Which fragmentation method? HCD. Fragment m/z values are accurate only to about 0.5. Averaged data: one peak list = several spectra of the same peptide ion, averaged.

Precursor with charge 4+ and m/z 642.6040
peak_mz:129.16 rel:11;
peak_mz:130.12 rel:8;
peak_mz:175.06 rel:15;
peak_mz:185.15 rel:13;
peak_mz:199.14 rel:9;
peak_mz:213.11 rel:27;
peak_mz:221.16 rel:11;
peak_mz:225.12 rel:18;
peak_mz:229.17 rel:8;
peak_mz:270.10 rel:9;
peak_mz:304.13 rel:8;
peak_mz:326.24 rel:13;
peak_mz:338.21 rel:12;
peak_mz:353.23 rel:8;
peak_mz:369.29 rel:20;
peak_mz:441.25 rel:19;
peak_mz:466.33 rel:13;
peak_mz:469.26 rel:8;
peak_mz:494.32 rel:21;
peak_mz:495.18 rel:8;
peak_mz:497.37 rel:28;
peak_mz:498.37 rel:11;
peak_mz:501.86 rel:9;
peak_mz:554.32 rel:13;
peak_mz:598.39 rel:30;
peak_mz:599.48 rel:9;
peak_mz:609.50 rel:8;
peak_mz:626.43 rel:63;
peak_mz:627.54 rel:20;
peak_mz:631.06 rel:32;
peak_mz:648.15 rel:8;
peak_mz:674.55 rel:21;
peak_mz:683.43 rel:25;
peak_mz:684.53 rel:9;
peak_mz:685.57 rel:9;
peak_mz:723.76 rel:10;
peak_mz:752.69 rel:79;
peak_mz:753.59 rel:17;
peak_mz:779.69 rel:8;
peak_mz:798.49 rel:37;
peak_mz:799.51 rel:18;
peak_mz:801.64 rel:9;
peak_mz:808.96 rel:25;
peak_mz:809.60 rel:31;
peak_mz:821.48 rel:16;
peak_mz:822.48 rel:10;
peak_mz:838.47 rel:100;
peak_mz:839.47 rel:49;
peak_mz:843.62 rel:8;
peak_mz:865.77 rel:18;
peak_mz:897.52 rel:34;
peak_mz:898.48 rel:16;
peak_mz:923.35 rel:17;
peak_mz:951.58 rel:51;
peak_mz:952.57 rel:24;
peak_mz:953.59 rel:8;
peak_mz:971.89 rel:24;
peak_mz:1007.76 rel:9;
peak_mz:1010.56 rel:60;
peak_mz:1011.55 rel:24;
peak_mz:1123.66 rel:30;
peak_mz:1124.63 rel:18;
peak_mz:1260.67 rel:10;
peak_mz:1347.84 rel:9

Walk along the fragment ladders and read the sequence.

Since the precursor at m/z 642.6040 has charge 4+, its neutral mass is 2566.387 Da.

y ions in order from the C-terminus, measured from water plus a proton (19.018):
y1 175.06: +156.04 = R
y2 304.13: +129.07 = E
y3 441.25: +137.12 = H
y4 554.32: +113.07 = L/I
y5 683.43: +129.11 = E
y6 798.49: +115.06 = D
y7 897.52: +99.03 = V
y8 1010.56: +113.04 = L/I
y9 1123.66: +113.10 = L/I
y10 1260.67: +137.01 = H
y11 1347.84: +87.17 = S
Subtracting the last y ion from MH+: 1219.55 = an unread stretch

We read the b series from the N-terminus, starting from a proton (1.007):
b2 270.10: +269.09 = a gap that may be L/I + R (this step gives no order)
b3 369.29: +99.19 = V
b4 497.37: +128.08 = K/Q
b5 626.43: +129.06 = E
b7 838.47: +212.04 = a gap that may be D + P, or L/I + V (this step gives no order)
b8 951.58: +113.11 = L/I

Given the precursor mass, the b ion at 951.58 and the y ion at 1347.84 break bonds that are 268.98 apart: a gap that may be L/I + R (this step gives no order)

Result: [gap 269.09]V(K/Q)E[gap 212.04]L[gap 268.98]SHLLVDELHER, incomplete where a mass is shown. Leu and Ile weigh the same, so both are written L.

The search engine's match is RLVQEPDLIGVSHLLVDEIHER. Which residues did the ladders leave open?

RL accounts for the 269.09 gap (calc. 269.185).
PD accounts for the 212.04 gap (calc. 212.080).
IGV accounts for the 268.98 gap (calc. 269.174).
Peptide mass: 2566.387 Da (calculated).

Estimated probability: 0.99
Fragment matches:
- 129.16: a1+
- 175.06: y1+
- 185.15: b3++
- 221.16: y3++
- 270.10: b2+
- 304.13: y2+
- 353.23: b6-H2O++
- 369.29: b3+
- 441.25: y3+
- 469.26: a4+
- 497.37: b4+
- 498.37: b4+ M+1
- 554.32: y4+
- 598.39: a5+
- 626.43: b5+
- 627.54: b5+ M+1
- 631.06: y10++
- 648.15: y17+++
- 674.55: y11++
- 683.43: y5+
- 684.53: y5+ M+1
- 752.69: y13++
- 779.69: b14++
- 798.49: y6+
- 799.51: y6+ M+1
- 808.96: y14++
- 821.48: b7-NH3+
- 822.48: b7-NH3+ M+1
- 838.47: b7+
- 839.47: b7+ M+1
- 865.77: y15++
- 897.52: y7+
- 898.48: y7+ M+1
- 923.35: y16++
- 951.58: b8+
- 952.57: b8+ M+1
- 971.89: y17++
- 1007.76: b18++
- 1010.56: y8+
- 1011.55: y8+ M+1
- 1123.66: y9+
- 1124.63: y9+ M+1
- 1260.67: y10+
- 1347.84: y11+